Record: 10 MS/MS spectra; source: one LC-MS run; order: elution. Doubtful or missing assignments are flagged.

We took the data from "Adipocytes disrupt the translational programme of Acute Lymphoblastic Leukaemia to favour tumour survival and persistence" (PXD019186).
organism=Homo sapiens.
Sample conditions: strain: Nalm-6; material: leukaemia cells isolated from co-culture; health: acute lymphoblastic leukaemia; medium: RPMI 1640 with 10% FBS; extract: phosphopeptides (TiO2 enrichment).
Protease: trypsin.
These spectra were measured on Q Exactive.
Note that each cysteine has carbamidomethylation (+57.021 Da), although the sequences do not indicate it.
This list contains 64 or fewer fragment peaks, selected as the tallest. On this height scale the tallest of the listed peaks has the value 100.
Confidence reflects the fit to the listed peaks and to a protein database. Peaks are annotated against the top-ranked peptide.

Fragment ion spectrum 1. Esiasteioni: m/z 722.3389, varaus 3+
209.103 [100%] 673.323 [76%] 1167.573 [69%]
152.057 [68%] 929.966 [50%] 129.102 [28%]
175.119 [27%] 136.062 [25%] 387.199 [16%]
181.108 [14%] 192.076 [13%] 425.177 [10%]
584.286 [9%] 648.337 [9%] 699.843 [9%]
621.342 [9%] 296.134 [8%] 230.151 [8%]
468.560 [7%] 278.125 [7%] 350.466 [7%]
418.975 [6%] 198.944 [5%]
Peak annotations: 175.119 y1; 387.199 y3; 209.103 b2; 296.134 b3; 425.177 b4; 1167.573 y11-H3PO4; 584.286 y11-H3PO4++; 648.337 y12-H3PO4++; 929.966 y17-H3PO4++; 278.125 b3-H2O; 181.108 a2; 230.151 internal-TK
Likeliest peptide: AHSEVFTKPSGQQTLS(ph)PDR
Confidence: 0.75
Could also be: AHSEVFTKPSGQQT(ph)LSPDR (prob. 0.10); something unlisted (prob. 0.15)
The peaks do not settle the modification site.

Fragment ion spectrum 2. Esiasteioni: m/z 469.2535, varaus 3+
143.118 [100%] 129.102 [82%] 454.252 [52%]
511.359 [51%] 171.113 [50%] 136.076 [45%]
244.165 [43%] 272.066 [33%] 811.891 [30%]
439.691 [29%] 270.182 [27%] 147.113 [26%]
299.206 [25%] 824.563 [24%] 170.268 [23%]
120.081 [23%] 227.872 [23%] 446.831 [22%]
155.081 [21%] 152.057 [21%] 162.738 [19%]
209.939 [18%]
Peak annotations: 147.113 y1; 244.165 y2; 299.206 b3; 511.359 b5; 129.102 y1-H2O; 439.691 y9-NH3++; 270.182 internal-AVV
Likeliest peptide: KAVVLPGGTATS(ph)PK
Confidence: 0.65
Could also be: KAVVLPGGT(ph)ATSPK (prob. 0.15); KAVVLPGGTAT(ph)SPK (prob. 0.10)
The peaks do not settle the modification site.

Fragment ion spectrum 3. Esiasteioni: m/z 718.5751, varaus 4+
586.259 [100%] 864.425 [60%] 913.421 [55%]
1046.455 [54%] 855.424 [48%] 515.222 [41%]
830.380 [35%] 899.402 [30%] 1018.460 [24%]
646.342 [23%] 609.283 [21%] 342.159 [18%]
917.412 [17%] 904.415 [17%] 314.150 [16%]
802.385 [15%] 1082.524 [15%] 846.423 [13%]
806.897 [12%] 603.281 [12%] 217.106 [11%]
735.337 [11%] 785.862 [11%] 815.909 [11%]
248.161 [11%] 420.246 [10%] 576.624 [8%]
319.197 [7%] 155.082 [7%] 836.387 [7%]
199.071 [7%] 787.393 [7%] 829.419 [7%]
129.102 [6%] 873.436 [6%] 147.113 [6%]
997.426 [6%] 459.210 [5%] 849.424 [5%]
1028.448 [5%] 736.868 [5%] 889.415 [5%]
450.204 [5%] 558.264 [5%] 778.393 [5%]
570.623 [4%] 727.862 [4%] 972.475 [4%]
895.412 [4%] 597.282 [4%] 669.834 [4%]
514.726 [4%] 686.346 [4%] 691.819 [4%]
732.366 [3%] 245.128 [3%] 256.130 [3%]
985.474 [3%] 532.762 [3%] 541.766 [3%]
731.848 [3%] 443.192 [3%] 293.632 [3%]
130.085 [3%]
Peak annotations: 147.113 y1; 248.161 y2; 319.197 y3; 420.246 y4; 646.342 y6; 997.426 y9; 691.819 y12++; 735.337 y13++; 785.862 y14++; 836.387 y15++; 913.421 y17++; 609.283 y17+++; 515.222 b5; 586.259 b6; 293.632 b6++; 342.159 b7++; 830.380 b8; 917.412 b9; 459.210 b9++; 1046.455 b10; 129.102 y1-H2O; 130.085 y1-NH3; 686.346 y13-H3PO4++; 736.868 y14-H3PO4++; 787.393 y15-H3PO4++; 815.909 y16-H3PO4++; 864.425 y17-H3PO4++; 904.415 y17-H2O++; 972.475 y19-H3PO4++; 899.402 b9-H2O; 450.204 b9-H2O++; 1028.448 b10-H2O; 514.726 b10-H2O++; 558.264 a6; 802.385 a8; 889.415 a9; 1018.460 a10; 155.082 internal-PG; 245.128 internal-PF; 256.130 internal-PGT
Likeliest peptide: RGEGDAPFSEPGTTSTQRPSS(ph)PETATK
Confidence: 0.85
Could also be: RGEGDAPFSEPGTTSTQRPS(ph)SPETATK (prob. 0.15)
The peaks do not settle the modification site.
Precursor mass error: -0.2 ppm | Order not fixed by the main ion series: R1-D5, P11-G12, T16-R18, P19-S21, P22-E23

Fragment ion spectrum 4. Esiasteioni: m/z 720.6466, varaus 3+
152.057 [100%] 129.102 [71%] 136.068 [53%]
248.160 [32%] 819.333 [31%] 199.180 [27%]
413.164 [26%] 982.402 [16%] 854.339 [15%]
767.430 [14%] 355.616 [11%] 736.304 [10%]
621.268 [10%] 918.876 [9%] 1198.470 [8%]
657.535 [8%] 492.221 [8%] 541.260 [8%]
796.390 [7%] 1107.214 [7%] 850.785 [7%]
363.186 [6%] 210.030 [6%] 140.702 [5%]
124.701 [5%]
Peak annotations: 248.160 y2; 363.186 y3; 492.221 y4; 621.268 y5; 736.304 y6; 767.430 b7; 129.102 y1-H2O; 819.333 y7-H3PO4; 982.402 y8-H3PO4; 1198.470 y10-H3PO4; 854.339 y15-H3PO4++; 199.180 a2; 413.164 internal-PGEE
Likeliest peptide: LLKPGEEPSEYT(ph)DEEDTK
Confidence: 0.85
Could also be: LLKPGEEPS(ph)EYTDEEDTK (prob. 0.10)
The peaks do not settle the modification site.
Precursor mass error: -0.7 ppm | Order not fixed by the main ion series: L1-E7, P8-T12, T17-K18

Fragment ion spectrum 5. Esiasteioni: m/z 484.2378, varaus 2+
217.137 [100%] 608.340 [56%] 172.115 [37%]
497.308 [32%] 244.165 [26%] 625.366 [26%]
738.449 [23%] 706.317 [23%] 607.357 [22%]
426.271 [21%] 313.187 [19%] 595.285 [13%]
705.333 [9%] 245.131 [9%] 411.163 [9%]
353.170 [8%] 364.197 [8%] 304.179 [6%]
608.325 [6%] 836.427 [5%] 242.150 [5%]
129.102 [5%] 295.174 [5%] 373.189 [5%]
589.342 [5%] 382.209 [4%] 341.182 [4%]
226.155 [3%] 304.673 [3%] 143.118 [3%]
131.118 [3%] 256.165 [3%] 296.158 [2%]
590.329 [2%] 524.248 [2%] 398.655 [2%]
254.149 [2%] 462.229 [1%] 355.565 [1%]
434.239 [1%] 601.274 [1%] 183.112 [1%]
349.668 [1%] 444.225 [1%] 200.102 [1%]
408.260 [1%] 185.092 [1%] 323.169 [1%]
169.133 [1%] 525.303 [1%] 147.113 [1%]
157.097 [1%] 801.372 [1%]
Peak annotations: 147.113 y1; 244.165 y2; 411.163 y3; 524.248 y4; 595.285 y5; 836.427 y7; 245.131 b2; 373.189 b3; 444.225 b4; 129.102 y1-H2O; 226.155 y2-H2O; 313.187 y3-H3PO4; 426.271 y4-H3PO4; 497.308 y5-H3PO4; 625.366 y6-H3PO4; 705.333 y6-H2O; 706.317 y6-NH3; 353.170 y6-H2O++; 738.449 y7-H3PO4; 217.137 a2; 200.102 internal-QA; 242.150 internal-LQ
Likeliest peptide: MLQAIS(ph)PK
Confidence: 0.70
Could also be: MLQALS(ph)PK (prob. 0.25)
The sequence fits with Ile and with Leu.

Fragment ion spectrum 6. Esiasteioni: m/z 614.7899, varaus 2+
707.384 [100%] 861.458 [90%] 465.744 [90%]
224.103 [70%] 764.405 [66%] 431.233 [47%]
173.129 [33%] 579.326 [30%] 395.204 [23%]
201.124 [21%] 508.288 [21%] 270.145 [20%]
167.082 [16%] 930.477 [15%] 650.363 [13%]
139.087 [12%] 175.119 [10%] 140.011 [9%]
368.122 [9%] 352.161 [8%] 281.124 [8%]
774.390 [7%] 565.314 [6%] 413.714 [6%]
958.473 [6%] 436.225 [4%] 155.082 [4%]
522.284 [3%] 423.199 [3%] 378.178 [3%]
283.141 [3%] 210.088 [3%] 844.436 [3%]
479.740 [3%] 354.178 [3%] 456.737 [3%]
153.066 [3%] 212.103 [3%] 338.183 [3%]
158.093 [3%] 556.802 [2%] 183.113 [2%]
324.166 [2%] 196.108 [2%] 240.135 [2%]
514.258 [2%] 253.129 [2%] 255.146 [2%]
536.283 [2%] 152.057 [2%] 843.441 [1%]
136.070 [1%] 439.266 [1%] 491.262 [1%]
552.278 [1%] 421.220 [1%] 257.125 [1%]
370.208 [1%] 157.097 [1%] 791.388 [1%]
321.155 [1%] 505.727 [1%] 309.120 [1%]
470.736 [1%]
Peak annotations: 175.119 y1; 338.183 y2; 395.204 y3; 508.288 y4; 579.326 y5; 650.363 y6; 707.384 y7; 764.405 y8; 861.458 y9; 431.233 y9++; 201.124 b2; 368.122 b3; 158.093 y1-NH3; 321.155 y2-NH3; 378.178 y3-NH3; 491.262 y4-NH3; 844.436 y9-NH3; 930.477 y10-H3PO4; 465.744 y10-H3PO4++; 505.727 y10-H2O++; 522.284 y11-H3PO4++; 183.113 b2-H2O; 270.145 b3-H3PO4; 552.278 b7-H3PO4; 173.129 a2; 155.082 internal-PG; 212.103 internal-PGG; 257.125 internal-GGAA; 283.141 internal-PGGA; 354.178 internal-PGGAA
Likeliest peptide: SLS(ph)PGGAALGYR
Confidence: 0.99
Precursor mass error: +0.3 ppm | Order not fixed by the main ion series: S1-L2

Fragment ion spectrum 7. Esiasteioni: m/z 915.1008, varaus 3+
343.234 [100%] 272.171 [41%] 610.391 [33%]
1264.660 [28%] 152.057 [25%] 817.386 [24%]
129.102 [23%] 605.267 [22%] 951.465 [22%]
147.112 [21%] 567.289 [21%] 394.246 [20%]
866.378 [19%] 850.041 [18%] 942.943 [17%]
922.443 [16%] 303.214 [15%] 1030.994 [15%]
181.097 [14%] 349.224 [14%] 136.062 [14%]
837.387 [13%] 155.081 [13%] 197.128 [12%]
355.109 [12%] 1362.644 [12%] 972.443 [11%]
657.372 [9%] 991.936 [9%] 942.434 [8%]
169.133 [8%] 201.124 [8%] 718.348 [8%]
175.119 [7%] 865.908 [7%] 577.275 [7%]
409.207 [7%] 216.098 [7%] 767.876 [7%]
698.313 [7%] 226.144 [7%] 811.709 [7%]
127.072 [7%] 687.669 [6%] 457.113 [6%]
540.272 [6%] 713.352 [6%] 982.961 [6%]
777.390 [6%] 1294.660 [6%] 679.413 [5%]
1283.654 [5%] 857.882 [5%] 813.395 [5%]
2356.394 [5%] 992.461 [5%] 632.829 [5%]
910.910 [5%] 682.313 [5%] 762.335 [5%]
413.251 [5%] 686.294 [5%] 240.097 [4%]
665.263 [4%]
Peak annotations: 147.112 y1; 343.234 y3; 610.391 y6; 777.390 y7; 1362.644 y12; 394.246 b4; 951.465 b9; 540.272 b10++; 129.102 y1-H2O; 679.413 y7-H3PO4; 1264.660 y12-H3PO4; 657.372 b7-H3PO4; 686.294 internal-PPS(ph)PVQ
Likeliest peptide: KPPAPPS(ph)PVQSQSPSTNWS(ph)PAVPVK
Confidence: 0.85
Could also be: something unlisted (prob. 0.15)
Precursor mass error: -0.5 ppm | Order not fixed by the main ion series: K1-A4, P5-V9, S11-S13, P14-W18, P20-V22, P23-V24

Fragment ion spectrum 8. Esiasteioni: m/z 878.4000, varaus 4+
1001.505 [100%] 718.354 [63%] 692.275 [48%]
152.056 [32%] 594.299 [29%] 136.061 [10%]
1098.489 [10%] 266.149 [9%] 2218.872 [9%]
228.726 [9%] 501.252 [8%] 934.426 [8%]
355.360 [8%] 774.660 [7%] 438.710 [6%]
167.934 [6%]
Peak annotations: 718.354 y7; 1001.505 y10; 501.252 y10++; 692.275 b6; 1098.489 b31+++; 594.299 b6-H3PO4
Likeliest peptide: RVS(ph)GPDPKPGSNCS(ph)PAQSVLSEVPSVPTNGMAK
Confidence: 0.35
Could also be: RVS(ph)GPDPKPGSNCSPAQSVLS(ph)EVPSVPTNGMAK (prob. 0.10); RVS(ph)GPDPKPGSNCSPAQS(ph)VLSEVPSVPTNGMAK (prob. 0.10); RVS(ph)GPDPKPGS(ph)NCSPAQSVLSEVPSVPTNGMAK (prob. 0.05); something unlisted (prob. 0.40)
The peaks do not settle the modification site.

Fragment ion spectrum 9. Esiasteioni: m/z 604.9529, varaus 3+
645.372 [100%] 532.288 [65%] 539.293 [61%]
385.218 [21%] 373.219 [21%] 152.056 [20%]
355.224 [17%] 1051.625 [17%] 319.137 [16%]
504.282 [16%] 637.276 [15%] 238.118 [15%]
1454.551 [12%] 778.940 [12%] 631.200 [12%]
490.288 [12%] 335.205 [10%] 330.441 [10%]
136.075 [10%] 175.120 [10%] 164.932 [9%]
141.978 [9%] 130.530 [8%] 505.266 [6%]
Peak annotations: 175.120 y1; 373.219 y3; 637.276 y5; 319.137 y5++; 385.218 b3; 532.288 b4; 645.372 b5; 539.293 y5-H3PO4; 504.282 b9-H3PO4++
Likeliest peptide: RIDFIPVS(ph)PAPS(ph)PTR
Confidence: 0.98
Precursor mass error: -0.2 ppm | Order not fixed by the main ion series: R1-D3, P6-A10, P11-S12, P13-T14

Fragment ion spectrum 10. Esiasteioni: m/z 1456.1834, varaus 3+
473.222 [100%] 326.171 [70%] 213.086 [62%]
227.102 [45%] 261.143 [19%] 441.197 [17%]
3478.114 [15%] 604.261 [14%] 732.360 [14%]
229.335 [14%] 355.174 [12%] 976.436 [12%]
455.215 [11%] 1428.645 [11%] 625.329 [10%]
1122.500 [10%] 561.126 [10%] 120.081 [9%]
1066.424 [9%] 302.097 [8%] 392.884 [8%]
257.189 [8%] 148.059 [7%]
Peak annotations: 148.059 y1; 261.143 y2; 473.222 y4; 604.261 y5; 732.360 y6; 976.436 y8; 455.215 y4-H2O; 302.097 internal-GDE; 326.171 internal-DLP; 441.197 internal-PEVD; 120.081 imm(F)
Likeliest peptide: FS(ph)EMMNNMGGDEDVDLPEVDGADDDSQDS(ph)DDEKMPDLE
Confidence: 0.25
Could also be: FS(ph)EMMNNMGGDEDVDLPEVDGADDDS(ph)QDSDDEKMPDLE (prob. 0.20); FSEMMNNMGGDEDVDLPEVDGADDDS(ph)QDS(ph)DDEKMPDLE (prob. 0.15); something unlisted (prob. 0.40)
The peaks do not settle the modification site.